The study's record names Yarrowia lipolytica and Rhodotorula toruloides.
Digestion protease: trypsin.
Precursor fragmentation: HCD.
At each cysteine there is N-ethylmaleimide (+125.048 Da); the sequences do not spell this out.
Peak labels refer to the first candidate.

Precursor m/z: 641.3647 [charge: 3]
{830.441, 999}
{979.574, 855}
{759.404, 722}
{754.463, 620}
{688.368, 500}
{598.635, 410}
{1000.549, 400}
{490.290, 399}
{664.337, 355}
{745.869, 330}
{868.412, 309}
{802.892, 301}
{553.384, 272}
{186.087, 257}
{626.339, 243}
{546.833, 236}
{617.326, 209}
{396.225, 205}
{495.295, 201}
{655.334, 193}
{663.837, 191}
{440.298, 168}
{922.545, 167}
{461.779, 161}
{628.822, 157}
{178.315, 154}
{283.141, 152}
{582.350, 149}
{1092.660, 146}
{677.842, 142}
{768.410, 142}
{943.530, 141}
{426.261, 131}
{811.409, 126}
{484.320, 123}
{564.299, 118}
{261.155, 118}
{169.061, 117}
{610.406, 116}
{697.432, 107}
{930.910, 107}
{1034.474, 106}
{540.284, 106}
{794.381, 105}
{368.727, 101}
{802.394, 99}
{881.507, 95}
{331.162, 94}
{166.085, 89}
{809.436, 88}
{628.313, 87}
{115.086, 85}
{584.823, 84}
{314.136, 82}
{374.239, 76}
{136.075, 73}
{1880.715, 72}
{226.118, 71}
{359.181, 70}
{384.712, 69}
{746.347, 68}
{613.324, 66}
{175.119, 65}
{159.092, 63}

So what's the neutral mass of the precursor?
The value is 1921.072 Da, the product of (m/z − 1.00728) and 3.

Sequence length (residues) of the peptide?
It contains 20 residues.

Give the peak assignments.
226.12 -> internal-GPA, 261.16 -> y(2), 283.14 -> internal-GPAG, 368.73 -> b(8)-H2O++, 374.24 -> y(3), 426.26 -> b(9)++, 440.30 -> b(4), 461.78 -> b(10)++, 490.29 -> b(11)++, 546.83 -> b(12)++, 553.38 -> b(5), 582.35 -> b(13)++, 584.82 -> y(12)++, 610.41 -> b(6), 613.32 -> y(13)++, 617.33 -> y(5), 688.37 -> y(6), 697.43 -> b(7), 754.46 -> b(8), 759.40 -> y(7), 830.44 -> y(8), 922.55 -> b(10), 943.53 -> y(9), 979.57 -> b(11), 1000.55 -> y(10), 1092.66 -> b(12)

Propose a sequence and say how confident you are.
{"RVAIIGSGPAGLAAADQLNK": "99%"}